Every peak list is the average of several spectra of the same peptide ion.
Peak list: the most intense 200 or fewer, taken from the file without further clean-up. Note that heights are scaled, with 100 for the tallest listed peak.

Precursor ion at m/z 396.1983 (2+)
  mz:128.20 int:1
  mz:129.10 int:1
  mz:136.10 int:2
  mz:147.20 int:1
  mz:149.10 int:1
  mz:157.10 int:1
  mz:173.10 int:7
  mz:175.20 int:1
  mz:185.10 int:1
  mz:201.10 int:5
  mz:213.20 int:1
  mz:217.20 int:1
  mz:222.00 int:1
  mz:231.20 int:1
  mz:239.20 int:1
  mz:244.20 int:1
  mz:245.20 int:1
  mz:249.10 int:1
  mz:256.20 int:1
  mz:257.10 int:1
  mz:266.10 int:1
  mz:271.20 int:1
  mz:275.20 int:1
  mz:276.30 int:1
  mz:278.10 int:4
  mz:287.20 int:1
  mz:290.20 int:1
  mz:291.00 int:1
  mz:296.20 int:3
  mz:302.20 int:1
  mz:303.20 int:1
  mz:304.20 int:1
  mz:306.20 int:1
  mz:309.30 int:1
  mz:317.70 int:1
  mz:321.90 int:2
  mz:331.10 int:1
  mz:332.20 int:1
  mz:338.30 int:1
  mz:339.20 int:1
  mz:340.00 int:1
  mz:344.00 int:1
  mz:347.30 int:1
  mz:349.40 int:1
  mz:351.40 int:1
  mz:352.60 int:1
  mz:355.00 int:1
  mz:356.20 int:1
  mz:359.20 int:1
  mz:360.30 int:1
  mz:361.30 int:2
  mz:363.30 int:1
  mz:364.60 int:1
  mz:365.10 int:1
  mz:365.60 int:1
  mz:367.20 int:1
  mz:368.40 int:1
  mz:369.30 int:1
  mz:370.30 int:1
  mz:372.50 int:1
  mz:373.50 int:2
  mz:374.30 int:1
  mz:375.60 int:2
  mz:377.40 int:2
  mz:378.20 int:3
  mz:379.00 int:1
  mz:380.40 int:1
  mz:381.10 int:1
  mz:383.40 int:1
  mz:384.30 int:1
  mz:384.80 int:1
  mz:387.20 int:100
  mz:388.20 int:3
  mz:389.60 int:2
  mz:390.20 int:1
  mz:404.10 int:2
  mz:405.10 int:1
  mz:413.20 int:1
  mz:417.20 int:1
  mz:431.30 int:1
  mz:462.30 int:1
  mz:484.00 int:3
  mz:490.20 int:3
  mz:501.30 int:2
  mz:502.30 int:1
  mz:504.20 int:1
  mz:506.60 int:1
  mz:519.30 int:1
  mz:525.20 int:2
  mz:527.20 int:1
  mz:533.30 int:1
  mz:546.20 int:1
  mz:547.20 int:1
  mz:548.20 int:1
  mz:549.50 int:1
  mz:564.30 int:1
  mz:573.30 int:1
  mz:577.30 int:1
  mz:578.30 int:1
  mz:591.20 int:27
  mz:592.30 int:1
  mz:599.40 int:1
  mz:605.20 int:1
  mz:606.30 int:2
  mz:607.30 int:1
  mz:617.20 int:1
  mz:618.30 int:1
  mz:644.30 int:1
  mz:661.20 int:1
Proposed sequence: SLTEADR
Chance of being right: 90%
Calculated mass: 790.3821 Da; Organism: Schizosaccharomyces pombe
Peak assignments:
361.30 → y3
490.20 → y4
591.20 → y5
296.20 → y5++
201.10 → b2
173.10 → a2
387.20 → prec-H2O++
592.30 → y5 isotope

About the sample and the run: The specimen is from Schizosaccharomyces pombe. Fragmentation by CID. Low-resolution MS/MS; allow 0.5 m/z on fragment masses.